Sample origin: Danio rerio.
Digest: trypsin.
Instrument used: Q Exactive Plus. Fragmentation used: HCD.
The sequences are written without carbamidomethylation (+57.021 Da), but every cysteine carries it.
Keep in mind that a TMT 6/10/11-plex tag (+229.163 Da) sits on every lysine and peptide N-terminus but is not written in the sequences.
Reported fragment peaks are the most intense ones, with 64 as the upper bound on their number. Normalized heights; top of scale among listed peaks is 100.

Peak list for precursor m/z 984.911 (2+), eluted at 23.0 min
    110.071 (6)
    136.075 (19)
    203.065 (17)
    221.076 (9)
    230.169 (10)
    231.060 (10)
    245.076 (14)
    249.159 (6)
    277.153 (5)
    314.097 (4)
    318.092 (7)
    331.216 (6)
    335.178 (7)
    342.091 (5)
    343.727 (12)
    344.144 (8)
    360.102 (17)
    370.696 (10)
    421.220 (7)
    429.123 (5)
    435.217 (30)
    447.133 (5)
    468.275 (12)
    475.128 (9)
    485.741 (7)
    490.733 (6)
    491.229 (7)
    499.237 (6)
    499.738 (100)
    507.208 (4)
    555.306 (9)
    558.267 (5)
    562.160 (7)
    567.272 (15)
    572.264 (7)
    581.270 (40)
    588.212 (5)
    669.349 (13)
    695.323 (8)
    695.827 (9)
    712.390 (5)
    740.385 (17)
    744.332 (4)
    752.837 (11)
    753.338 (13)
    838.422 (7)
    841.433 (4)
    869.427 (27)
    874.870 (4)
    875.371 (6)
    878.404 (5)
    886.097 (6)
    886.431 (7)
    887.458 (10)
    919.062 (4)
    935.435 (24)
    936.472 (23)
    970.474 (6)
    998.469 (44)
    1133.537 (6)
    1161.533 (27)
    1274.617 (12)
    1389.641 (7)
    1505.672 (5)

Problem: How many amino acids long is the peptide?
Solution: Length: 15 residues.

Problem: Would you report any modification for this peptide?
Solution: None.

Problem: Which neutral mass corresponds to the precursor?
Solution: 1967.807 Da. Working: subtract the proton mass 1.00728 from the m/z, then multiply by 2.

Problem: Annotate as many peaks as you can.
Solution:
221.076 y2
331.216 b1
468.275 b2
555.306 b3
669.349 b4
740.385 b5
869.427 b6
998.469 b7
499.738 b7^2
1161.533 b8
581.270 b8^2
1274.617 b9
1389.641 b10
695.323 b10^2
752.837 b11^2
874.870 b13^2
203.065 y2-18
318.092 y3-18
447.133 y4-18
562.160 y5-18
490.733 b7-18^2
491.229 b7-17^2
572.264 b8-18^2
744.332 b11-17^2
712.390 a5
841.433 a6
970.474 a7
1133.537 a8
231.060 int(DD)
245.076 int(DE)
249.159 int(YL-28)
277.153 int(YL)
342.091 int(DDE-18)
344.144 int(LDD)
360.102 int(DDE)
475.128 int(DDED)
507.208 int(YLDD)
110.071 immonium H
136.075 immonium Y
230.169 tag ion
695.827 b10^2 isotope
753.338 b11^2 isotope
875.371 b13^2 isotope

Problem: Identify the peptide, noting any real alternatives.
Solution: THSNAEEYLDDEDSD
Assignment confidence: confident, 99%

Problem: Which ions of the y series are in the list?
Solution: y2.

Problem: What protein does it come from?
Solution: Osteoclast-stimulating factor 1 (ostf1, Q6TGW5), residues 200 to 214.

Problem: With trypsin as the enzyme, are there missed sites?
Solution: None were missed.